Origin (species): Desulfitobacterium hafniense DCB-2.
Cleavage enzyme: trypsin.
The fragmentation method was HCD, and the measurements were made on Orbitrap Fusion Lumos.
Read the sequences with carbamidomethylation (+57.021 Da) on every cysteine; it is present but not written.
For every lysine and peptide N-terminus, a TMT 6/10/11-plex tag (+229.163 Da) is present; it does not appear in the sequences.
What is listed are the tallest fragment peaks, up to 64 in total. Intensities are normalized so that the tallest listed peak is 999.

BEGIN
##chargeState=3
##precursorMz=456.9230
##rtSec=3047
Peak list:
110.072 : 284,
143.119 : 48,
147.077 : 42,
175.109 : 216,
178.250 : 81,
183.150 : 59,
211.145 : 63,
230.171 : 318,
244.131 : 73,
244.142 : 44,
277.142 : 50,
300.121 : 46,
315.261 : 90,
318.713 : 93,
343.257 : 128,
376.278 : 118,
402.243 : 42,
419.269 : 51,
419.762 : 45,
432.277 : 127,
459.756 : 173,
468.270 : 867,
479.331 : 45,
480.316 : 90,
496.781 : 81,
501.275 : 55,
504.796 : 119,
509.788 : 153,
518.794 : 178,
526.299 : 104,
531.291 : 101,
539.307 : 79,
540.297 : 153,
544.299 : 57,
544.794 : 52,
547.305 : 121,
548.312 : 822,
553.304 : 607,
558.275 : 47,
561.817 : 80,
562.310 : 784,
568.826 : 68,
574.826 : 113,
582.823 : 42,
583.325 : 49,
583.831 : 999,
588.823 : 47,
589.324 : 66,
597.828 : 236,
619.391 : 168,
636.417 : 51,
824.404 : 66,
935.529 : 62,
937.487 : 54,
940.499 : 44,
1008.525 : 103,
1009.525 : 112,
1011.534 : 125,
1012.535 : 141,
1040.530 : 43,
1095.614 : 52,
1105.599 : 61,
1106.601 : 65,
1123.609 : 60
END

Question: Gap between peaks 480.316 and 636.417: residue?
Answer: The peaks are 156.101 apart, matching arginine (R) with residue mass 156.101.

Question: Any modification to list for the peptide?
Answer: No.

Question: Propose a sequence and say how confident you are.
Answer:
1. IHRPSDTSAVG | 99%

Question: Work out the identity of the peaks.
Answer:
- 175.109: y2
- 343.257: b1
- 480.316: b2
- 636.417: b3
- 318.713: b3(2+)
- 935.529: b6
- 468.270: b6(2+)
- 518.794: b7(2+)
- 1123.609: b8
- 562.310: b8(2+)
- 597.828: b9(2+)
- 619.391: b3-NH3
- 402.243: b5-NH3(2+)
- 459.756: b6-NH3(2+)
- 509.788: b7-H2O(2+)
- 1105.599: b8-H2O
- 553.304: b8-H2O(2+)
- 588.823: b9-H2O(2+)
- 315.261: a1
- 1095.614: a8
- 300.121: internal PSD
- 110.072: immonium H
- 230.171: tag ion
- 589.324: b9-H2O(2+) 13C
- 1106.601: b8-H2O 13C

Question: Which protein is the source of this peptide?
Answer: Urocanate reductase (Dhaf_4309, B8FUP4), residues 161 to 171.